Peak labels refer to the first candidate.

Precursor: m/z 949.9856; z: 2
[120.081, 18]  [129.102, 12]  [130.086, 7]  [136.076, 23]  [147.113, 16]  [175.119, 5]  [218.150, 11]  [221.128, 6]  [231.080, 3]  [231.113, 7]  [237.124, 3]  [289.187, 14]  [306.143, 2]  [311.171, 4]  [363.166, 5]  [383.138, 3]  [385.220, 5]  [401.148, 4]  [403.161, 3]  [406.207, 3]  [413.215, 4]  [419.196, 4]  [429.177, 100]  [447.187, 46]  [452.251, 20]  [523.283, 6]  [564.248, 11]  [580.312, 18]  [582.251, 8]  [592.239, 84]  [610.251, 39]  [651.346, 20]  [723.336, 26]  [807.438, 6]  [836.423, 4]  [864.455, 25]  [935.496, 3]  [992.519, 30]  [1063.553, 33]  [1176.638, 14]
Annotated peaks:
120.081  imm(F)
129.102  y1-H2O
130.086  y1-NH3
136.076  imm(Y)
147.113  y1
218.150  y2
289.187  y3
306.143  internal-AYA
363.166  internal-AGAY
419.196  a4
429.177  b4-H2O
447.187  b4
452.251  y4
523.283  y5
580.312  y6
592.239  b5-H2O
610.251  b5
651.346  y7
723.336  b6
807.438  y9
836.423  b7
864.455  y10
935.496  y11
992.519  y12
1063.553  y13
1176.638  y14
Proposed peptides:
1. [Gln->pyro-Glu]-QSFTYLIAGAGGVAGAYAAK, 0.99
Chemical formula: C88H131N21O26
Error: -0.4 ppm
Bond coverage: 15 of 19
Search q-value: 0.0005
Order not shown by the fragments: Q1-T4, G12-V13

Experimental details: The study covers Spodoptera frugiperda and Trichoplusia ni. Recorded for this sample: strain: Sf21; material: cells; extract: tryptic peptides, high pH reversed-phase prefractionated; method: MaxQuant Andromeda peak list, HCD FTMS. Peptides were produced with trypsin as the protease. Peaks come from MaxQuant's processed lists, in which most multiply charged fragments are given as 1+.